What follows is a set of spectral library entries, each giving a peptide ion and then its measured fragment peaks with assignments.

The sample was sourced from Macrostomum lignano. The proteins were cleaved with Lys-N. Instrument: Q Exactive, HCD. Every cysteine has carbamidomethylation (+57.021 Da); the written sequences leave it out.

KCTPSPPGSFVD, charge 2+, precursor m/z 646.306
101.072 / 79
101.108 / 92 = a1
102.056 / 76
104.054 / 86
110.072 / 149
115.087 / 68
116.071 / 88
120.081 / 1000 = immonium F
129.103 / 966
130.065 / 69
133.043 / 68 = immonium C(cam)
133.061 / 81
136.076 / 156
155.082 / 58
159.092 / 116
178.054 / 68
183.150 / 109
185.092 / 69
195.113 / 62
197.165 / 83
211.145 / 109
212.140 / 60
213.124 / 152
215.140 / 103
219.150 / 163
226.155 / 66
233.114 / 333 = y2
242.187 / 71
247.144 / 106
252.135 / 74 = int(PPG)
259.108 / 59
262.086 / 64
270.124 / 68
270.160 / 99
276.135 / 150
281.099 / 76
288.134 / 69
289.133 / 67 = b2
298.119 / 375
316.130 / 136
321.156 / 121
339.166 / 89 = int(SPPG)
353.219 / 121
371.229 / 243
387.167 / 127
389.182 / 58 = int(PGSF)
390.181 / 138 = b3
405.177 / 62
447.711 / 80 = b9-H2O++
486.235 / 68 = int(PPGSF)
491.236 / 58
505.208 / 110
529.314 / 92
556.256 / 137 = b5-H2O
557.309 / 140
574.267 / 207 = b5
621.289 / 78 = y6
718.342 / 305 = y7
894.415 / 174 = b9-H2O
912.426 / 185 = b9
922.548 / 62
1031.500 / 67 = a10
1041.483 / 98 = b10-H2O
1059.494 / 299 = b10
Probability correct: 0.99

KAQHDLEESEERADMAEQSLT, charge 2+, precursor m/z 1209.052
110.072 / 365 = immonium H
129.103 / 240
173.129 / 135 = int(SL-CO)
178.054 / 294
182.129 / 148 = b2-H2O
195.113 / 194
200.140 / 137 = b2
201.124 / 127 = int(SL)
209.996 / 246
212.140 / 276
216.099 / 124 = int(QS)
221.140 / 132
249.099 / 213
253.094 / 254 = int(HD)
266.125 / 137 = int(QH)
310.188 / 440 = b3-H2O
311.172 / 235 = b3-NH3
328.198 / 518 = b3
337.162 / 136 = int(AQH)
364.126 / 153
381.152 / 146 = int(QHD)
430.230 / 161 = y4-H2O
437.262 / 220 = a4
447.247 / 167 = b4-H2O
448.238 / 167 = y4
452.190 / 149 = int(AQHD)
465.257 / 866 = b4
580.285 / 1000 = b5
693.369 / 408 = b6
819.873 / 302 = b14++
822.413 / 377 = b7
885.393 / 142 = b15++
885.884 / 194
920.911 / 256 = b16++
951.456 / 291 = b8
976.921 / 172 = y17++
985.431 / 619 = b17++
993.945 / 129
1030.958 / 176
1040.457 / 124 = b18-H2O++
1040.952 / 221 = b18-NH3++
1045.456 / 152 = y18++
1049.462 / 687 = b18++
1083.974 / 435 = b19-H2O++
1092.977 / 561 = b19++
1100.480 / 140 = y19-H2O++
1121.529 / 182 = y10
1127.017 / 205
1135.522 / 403
1140.515 / 401 = b20-H2O++
1145.003 / 151 = y20++
1149.522 / 972 = b20++
1167.529 / 165 = b10
1178.044 / 146
1191.538 / 147
1200.044 / 517 = precursor-H2O++
1200.543 / 951 = precursor-NH3++
1250.572 / 246 = y11
1466.646 / 290 = y13
1595.686 / 237 = y14
1638.739 / 226 = b14
1724.728 / 158 = y15
1837.814 / 262 = y16
1952.847 / 182 = y17
Probability correct: 0.99

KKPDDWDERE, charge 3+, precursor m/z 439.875
101.072 / 247
102.056 / 183 = immonium E
115.087 / 67
129.066 / 100
129.103 / 468 = b2++
130.050 / 94 = y1-H2O
130.065 / 512
132.081 / 109
159.092 / 988 = immonium W
170.060 / 169
175.119 / 53
187.087 / 71
195.113 / 59
199.072 / 67
200.103 / 85
200.140 / 63
212.140 / 60
213.087 / 131 = int(PD)
217.082 / 70
240.171 / 133 = b2-NH3
262.151 / 169
263.635 / 65
269.125 / 66
284.142 / 70 = b5-NH3++
286.151 / 78 = y2-H2O
287.135 / 106 = y2-NH3
298.155 / 107
304.162 / 365 = y2
310.187 / 53
311.172 / 55
326.162 / 69
328.114 / 312 = int(PDD)
328.198 / 105
343.672 / 56
345.141 / 147
354.671 / 53
359.146 / 112 = y5-NH3++
361.199 / 65
363.185 / 219
371.698 / 96
381.229 / 72
397.220 / 112
398.167 / 54
415.194 / 151 = y3-H2O
415.230 / 100
419.189 / 115
433.205 / 1000 = y3
448.231 / 422
456.209 / 85 = int(KPDD)
526.263 / 76
531.209 / 53 = y8++
544.274 / 249
548.232 / 990 = y4
559.262 / 115
567.278 / 70 = b5-NH3
576.290 / 456
584.305 / 55 = b5
615.310 / 146
632.337 / 97
670.295 / 129
687.322 / 243
704.349 / 92
734.311 / 163 = y5
849.339 / 56 = y6
Probability correct: 0.99

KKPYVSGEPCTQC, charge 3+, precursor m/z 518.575
101.072 / 124 = immonium Q
101.108 / 51 = a1
102.056 / 112 = immonium E
106.050 / 48
110.072 / 174
115.087 / 194
116.017 / 143
116.071 / 87
120.081 / 101
129.066 / 107
129.103 / 978 = b2++
130.050 / 71
133.043 / 317 = immonium C(cam)
133.061 / 43
136.076 / 175 = immonium Y
139.087 / 53
145.061 / 58
162.022 / 328
167.082 / 72
175.072 / 44
175.119 / 58
179.049 / 1000 = y1
181.061 / 91
187.072 / 46
193.082 / 46
197.165 / 48
201.124 / 47
210.186 / 57
210.198 / 87
212.103 / 46
214.192 / 45
226.119 / 45
227.103 / 69
230.096 / 87
230.114 / 91
230.150 / 63
233.129 / 140
244.076 / 43
250.119 / 73
257.198 / 105 = b2
258.091 / 160
261.124 / 169
268.129 / 46
274.104 / 53 = int(SGE)
286.184 / 93
289.097 / 111 = y2-H2O
290.081 / 279 = y2-NH3
294.697 / 107
299.063 / 44
307.108 / 43 = y2
329.218 / 42
330.075 / 43
360.192 / 91 = int(PYV)
376.166 / 42
431.244 / 41
436.205 / 74
445.244 / 86 = b8++
487.197 / 58 = int(PCTQ)
493.770 / 50 = b9++
537.252 / 46
539.192 / 50
616.383 / 61 = b5
633.289 / 83 = int(PYVSGE)
889.482 / 146 = b8
Probability correct: 0.99